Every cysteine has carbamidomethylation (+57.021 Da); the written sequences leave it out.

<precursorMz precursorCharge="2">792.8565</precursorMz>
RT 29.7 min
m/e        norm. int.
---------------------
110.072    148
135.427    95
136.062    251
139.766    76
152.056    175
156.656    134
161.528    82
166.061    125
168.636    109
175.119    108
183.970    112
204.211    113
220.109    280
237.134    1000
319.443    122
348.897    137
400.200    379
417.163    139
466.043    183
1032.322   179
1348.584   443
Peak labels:
  175.119 y1
  1348.584 y11
  237.134 b2
  400.200 b3
  110.072 imm. H
Likeliest peptide: VHYEDISHADENR, strong, 90%
Modified residues: none
Elemental formula: C66H97N21O25
Calculated monoisotopic mass: 1583.6964 Da
Precursor error: +1.3 ppm
Share of listed intensity explained: 47%
Bond coverage: 3 of 12
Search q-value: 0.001
Precursor neutral mass: 1583.698 Da

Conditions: Sample conditions: organism: Bacillus sp. The peptides come from proteins digested with trypsin.